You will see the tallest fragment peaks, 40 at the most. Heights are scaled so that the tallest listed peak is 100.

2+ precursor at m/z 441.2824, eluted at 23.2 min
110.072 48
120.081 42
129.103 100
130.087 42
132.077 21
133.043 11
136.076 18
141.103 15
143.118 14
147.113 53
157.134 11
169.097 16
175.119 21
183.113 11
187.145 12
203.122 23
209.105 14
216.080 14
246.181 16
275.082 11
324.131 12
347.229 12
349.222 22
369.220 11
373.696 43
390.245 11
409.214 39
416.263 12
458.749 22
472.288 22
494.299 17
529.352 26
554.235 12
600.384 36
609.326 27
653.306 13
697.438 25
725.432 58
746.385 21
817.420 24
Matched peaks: y5 600.384 | y4 529.352 | y6 697.438 | y6 2+ 349.222 | y1 175.119 | y3 416.263 | a2 157.134
Likeliest peptide: IAPAIQLR - 99%
Elemental formula: C40H72N12O10; Precursor mass error: +0.9 ppm; Protein match: Transcription factor SPT20 homolog-like 1 (SUPT20HL1, Q3ZLR7); Position in protein: 531-538; Species: Homo sapiens; Observed mass: 880.550 Da
Further peaks fit a co-eluting peptide: NC[Carbamidomethyl]MVAHDFTVK, charge 3, m/z 441.21; its peaks: y1 147.113 | y2 246.181 | b2 275.082 | y3 347.229 | y4 494.299 | y5 609.326 | y6 746.385 | y7 817.420

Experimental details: Biological source: Homo sapiens. Conditions of this sample: strain: HepG2; material: cells; genotype: ectopic expression of FLAG-tagged insulin receptor; extract: anti-FLAG immunoprecipitation of insulin receptor, on-bead trypsin digest. Digest: trypsin. Recorded with HCD fragmentation (instrument: Orbitrap Fusion Lumos).